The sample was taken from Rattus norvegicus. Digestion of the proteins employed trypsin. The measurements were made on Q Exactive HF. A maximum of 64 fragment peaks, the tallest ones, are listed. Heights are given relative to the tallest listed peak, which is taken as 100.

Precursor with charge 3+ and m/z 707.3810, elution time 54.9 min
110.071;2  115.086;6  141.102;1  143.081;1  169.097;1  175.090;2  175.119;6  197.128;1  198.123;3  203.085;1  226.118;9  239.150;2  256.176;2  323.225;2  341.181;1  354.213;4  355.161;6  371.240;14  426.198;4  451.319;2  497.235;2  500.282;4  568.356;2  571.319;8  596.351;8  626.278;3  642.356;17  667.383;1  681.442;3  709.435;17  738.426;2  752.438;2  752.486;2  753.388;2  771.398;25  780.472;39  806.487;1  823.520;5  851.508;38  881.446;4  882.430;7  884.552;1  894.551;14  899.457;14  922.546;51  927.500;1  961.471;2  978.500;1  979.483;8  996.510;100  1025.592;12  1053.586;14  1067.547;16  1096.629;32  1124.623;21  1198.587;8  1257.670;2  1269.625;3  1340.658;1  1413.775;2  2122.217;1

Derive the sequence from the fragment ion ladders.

Taking the precursor at m/z 707.3810 with its charge of 3+, we get a neutral mass of 2119.121 Da.

y ions: C-terminus first, starting mass water plus a proton (19.018):
y1 175.119: +156.101 = R
y3 371.240: +196.121 = a gap that fits P + V (order open)
y4 500.282: +129.042 = E
y5 571.319: +71.037 = A
y6 642.356: +71.037 = A
y7 771.398: +129.042 = E
y8 899.457: +128.059 = Q
y9 996.510: +97.053 = P
y10 1067.547: +71.037 = A
y11 1198.587: +131.040 = M
y12 1269.625: +71.038 = A
y13 1340.658: +71.033 = A
Last y -> MH+ (whole peptide): 779.47 = a gap of unknown composition

b ions: N-terminus first, starting mass one proton (1.007):
b2 256.176: +255.169 = a gap that fits R + V (order open)
b 596.351: +340.175 = a gap of unknown composition
b 709.435: +113.084 = L/I
b 780.472: +71.037 = A
b 851.508: +71.036 = A
b 922.546: +71.038 = A
b 1053.586: +131.040 = M
b 1124.623: +71.037 = A

What the steps support is (255.169 Da)(340.175 Da)LAAAMAPQEAAE(196.121 Da)R; they leave the rest open. Read L as L or I.

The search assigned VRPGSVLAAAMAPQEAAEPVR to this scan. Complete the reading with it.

VR accounts for the 255.169 gap (calc. 255.170).
PGSV accounts for the 340.175 gap (calc. 340.175).
PV accounts for the 196.121 gap (calc. 196.121).
The peptide's calculated mass is 2119.121 Da.

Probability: 99%
What each peak is: 115.086 [int AA-CO], 141.102 [int AP-CO], 143.081 [int AA], 169.097 [int AP], 175.090 [int AM-CO], 175.119 [y1], 197.128 [int PV], 198.123 [int PQ-CO], 203.085 [int AM], 226.118 [int PQ], 239.150 [b2-NH3], 256.176 [b2], 341.181 [int PGSV], 354.213 [y3-NH3], 355.161 [int PQE], 371.240 [y3], 426.198 [int APQE], 497.235 [int PQEAA], 500.282 [y4], 568.356 [a6], 571.319 [y5], 596.351 [b6], 626.278 [int PQEAAE], 642.356 [y6], 681.442 [a7], 709.435 [b7], 753.388 [y7-H2O], 771.398 [y7], 780.472 [b8], 851.508 [b9], 881.446 [y8-H2O], 882.430 [y8-NH3], 894.551 [a10], 899.457 [y8], 922.546 [b10], 978.500 [y9-H2O], 979.483 [y9-NH3], 996.510 [y9], 1025.592 [a11], 1053.586 [b11], 1067.547 [y10], 1096.629 [a12], 1124.623 [b12], 1198.587 [y11], 1269.625 [y12], 1340.658 [y13]